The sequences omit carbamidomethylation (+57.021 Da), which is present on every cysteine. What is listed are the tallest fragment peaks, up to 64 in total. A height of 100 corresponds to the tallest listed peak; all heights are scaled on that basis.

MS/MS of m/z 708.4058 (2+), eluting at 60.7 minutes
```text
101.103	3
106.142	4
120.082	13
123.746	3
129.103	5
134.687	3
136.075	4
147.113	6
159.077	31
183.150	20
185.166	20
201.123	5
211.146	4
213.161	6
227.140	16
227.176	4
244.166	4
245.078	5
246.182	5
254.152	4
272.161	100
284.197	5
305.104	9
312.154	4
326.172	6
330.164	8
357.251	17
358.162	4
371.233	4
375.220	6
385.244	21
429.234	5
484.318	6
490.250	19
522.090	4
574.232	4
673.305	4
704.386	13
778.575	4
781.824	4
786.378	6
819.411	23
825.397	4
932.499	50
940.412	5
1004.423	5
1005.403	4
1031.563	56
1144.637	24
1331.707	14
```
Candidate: TGLIVIDTIDEVK (firm)
Molecular formula: C63H110N14O22 | Share of listed intensity explained: 75% | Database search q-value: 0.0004 | From protein: tRNA ligase (SMACR_07337, A0A8S8ZJL0) | Position in protein: 392-404 | Protein's organism: Sordaria macrospora
Interpreted peaks: 129.10 [y1-H2O]; 147.11 [y1]; 159.08 [b2]; 185.17 [IV-CO internal]; 213.16 [IV internal]; 227.18 [LI internal]; 244.17 [a3]; 245.08 [DE internal]; 246.18 [y2]; 254.15 [b3-H2O]; 272.16 [b3]; 284.20 [GLI internal]; 312.15 [IDT-H2O internal]; 330.16 [IDT internal]; 357.25 [a4]; 358.16 [IDE internal]; 375.22 [y3]; 385.24 [b4]; 429.23 [VIDT internal]; 484.32 [b5]; 490.25 [y4]; 704.39 [y6]; 819.41 [y7]; 932.50 [y8]; 1031.56 [y9]; 1144.64 [y10]

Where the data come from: Species sampled: Sordaria macrospora. Recorded for this sample: genotype: wild type; medium: SWG medium. Cleavage enzyme: trypsin. The mass spectrometer used was Q Exactive HF, with HCD as the fragmentation method.